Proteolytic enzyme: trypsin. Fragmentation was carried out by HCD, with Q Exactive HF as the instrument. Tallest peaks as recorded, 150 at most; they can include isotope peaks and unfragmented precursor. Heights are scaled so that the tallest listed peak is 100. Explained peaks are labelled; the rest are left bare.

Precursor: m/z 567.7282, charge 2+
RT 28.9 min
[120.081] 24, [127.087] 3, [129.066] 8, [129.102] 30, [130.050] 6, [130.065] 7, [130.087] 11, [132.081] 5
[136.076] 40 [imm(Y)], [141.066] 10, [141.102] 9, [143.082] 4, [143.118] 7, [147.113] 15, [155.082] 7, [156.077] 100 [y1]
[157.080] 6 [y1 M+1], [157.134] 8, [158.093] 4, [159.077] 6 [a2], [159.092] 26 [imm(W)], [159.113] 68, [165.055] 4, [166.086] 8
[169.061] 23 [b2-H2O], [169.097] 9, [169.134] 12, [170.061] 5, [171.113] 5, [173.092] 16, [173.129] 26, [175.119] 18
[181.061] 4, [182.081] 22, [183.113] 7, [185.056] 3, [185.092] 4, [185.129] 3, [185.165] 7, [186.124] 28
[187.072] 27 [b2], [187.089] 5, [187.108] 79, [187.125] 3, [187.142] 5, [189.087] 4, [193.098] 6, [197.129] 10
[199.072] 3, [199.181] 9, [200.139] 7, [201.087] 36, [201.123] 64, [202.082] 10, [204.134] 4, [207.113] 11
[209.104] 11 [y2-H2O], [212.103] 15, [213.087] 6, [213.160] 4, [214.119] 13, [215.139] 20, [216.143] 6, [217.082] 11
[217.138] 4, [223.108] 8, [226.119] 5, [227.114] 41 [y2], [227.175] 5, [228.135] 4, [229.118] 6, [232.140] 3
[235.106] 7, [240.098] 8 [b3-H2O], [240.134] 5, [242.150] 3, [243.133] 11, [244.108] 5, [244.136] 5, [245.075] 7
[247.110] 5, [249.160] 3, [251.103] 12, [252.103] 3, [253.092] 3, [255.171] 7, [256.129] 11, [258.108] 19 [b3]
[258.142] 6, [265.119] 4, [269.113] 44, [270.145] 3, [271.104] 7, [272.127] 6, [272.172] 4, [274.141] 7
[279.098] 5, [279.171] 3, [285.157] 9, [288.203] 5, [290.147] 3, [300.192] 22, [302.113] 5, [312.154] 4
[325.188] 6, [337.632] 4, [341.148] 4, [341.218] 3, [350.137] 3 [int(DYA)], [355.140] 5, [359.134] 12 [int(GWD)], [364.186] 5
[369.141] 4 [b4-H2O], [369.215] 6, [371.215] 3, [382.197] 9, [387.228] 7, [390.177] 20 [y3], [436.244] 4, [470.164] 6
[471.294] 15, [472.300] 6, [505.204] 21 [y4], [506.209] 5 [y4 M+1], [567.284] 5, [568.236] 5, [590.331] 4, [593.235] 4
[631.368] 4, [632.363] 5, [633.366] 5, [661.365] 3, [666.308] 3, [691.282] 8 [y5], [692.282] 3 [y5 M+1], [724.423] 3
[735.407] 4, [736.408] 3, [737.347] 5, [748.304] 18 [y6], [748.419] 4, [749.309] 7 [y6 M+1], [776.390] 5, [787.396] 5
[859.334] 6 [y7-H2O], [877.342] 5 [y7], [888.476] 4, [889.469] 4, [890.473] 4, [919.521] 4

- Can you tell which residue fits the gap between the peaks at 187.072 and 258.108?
  Here the gap is 71.036, a match for alanine (A) with its residue mass of 71.037.

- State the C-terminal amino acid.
  H = histidine.

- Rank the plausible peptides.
  1) EGAEGWDYAH, probability 99%